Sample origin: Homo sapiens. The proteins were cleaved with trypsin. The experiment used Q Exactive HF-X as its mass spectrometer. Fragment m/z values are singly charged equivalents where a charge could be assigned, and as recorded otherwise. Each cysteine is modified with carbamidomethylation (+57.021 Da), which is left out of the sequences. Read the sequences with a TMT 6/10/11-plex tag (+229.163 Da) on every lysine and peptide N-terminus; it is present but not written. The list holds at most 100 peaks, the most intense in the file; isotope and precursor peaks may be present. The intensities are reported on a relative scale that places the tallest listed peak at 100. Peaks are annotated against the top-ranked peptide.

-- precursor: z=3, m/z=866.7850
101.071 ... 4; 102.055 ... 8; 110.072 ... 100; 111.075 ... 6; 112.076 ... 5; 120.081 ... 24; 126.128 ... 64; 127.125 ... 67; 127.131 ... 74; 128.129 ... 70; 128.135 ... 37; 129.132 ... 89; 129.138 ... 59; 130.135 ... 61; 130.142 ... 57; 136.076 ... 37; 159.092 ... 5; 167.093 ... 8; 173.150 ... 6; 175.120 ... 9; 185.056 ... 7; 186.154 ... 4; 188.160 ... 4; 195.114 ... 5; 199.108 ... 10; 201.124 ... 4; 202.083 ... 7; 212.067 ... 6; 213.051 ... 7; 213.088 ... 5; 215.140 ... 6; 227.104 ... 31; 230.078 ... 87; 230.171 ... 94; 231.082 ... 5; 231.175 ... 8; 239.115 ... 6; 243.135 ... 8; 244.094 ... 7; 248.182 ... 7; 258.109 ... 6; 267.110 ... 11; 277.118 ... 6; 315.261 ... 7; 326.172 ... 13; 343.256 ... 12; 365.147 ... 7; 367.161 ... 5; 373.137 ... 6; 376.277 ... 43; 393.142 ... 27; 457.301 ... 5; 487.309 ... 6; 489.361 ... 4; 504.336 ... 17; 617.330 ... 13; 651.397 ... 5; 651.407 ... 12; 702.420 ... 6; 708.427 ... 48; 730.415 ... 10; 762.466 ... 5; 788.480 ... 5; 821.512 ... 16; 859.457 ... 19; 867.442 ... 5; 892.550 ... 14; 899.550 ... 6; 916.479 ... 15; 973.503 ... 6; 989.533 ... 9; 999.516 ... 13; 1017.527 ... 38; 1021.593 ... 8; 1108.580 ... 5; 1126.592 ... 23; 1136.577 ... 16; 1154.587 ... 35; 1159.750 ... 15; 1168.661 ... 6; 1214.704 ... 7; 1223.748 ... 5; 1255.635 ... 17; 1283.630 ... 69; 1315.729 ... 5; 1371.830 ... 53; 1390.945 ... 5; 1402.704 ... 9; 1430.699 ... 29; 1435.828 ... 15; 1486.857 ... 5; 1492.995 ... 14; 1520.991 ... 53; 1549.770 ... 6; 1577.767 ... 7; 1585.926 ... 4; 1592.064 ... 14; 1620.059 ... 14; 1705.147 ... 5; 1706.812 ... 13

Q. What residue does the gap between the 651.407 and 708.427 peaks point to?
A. A gap of 57.020 fits glycine (G), residue mass 57.021.

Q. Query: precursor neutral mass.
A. 2597.333 Da; that is (m/z − 1.00728) times 3.

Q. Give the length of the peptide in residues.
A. The peptide is 18 residues long.

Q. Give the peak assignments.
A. 376.277 = y1+ +K; 504.336 = y2+ +Q; 651.407 = y3+ +F; 708.427 = y4+ +G; 821.512 = y5+ +I; 892.550 = y6+ +A; 1021.593 = y7+ +E; 1168.661 = y8+ +F; 1315.729 = y9+ +F; 343.256 = b1+ +I; 457.301 = b2+ +N; 617.330 = b3+ +C; 730.415 = b4+ +L; 859.457 = b5+ +E; 916.479 = b6+ +G; 1017.527 = b7+ +T; 1154.587 = b8+ +H; 1283.630 = b9+ +E; 1430.699 = b10+ +F; 1577.767 = b11+ +F; 1706.812 = b12+ +E; 487.309 = y2-NH3+; 999.516 = b7-H2O+; 1136.577 = b8-H2O+; 315.261 = a1+; 702.420 = a4+; 989.533 = a7+; 1126.592 = a8+; 1255.635 = a9+; 1402.704 = a10+; 1549.770 = a11+; 215.140 = internal LE-CO; 239.115 = internal TH; 243.135 = internal LE; 267.110 = internal HE; 277.118 = internal EF; 101.071 = imm(Q); 102.055 = imm(E); 110.072 = imm(H); 120.081 = imm(F); 230.171 = cleaved tag; 126.128 = tag reporter; 127.125 = tag reporter; 127.131 = tag reporter; 128.129 = tag reporter; 128.135 = tag reporter; 129.132 = tag reporter; 129.138 = tag reporter; 130.135 = tag reporter; 130.142 = tag reporter; 111.075 = imm(H) isotope; 231.175 = cleaved tag isotope

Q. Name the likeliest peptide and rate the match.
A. INCLEGTHEFFEAIGFQK
ID confidence: almost certain

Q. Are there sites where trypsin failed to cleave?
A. No, none.

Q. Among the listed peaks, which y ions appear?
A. y1, y2, y3, y4, y5, y6, y7, y8 and y9.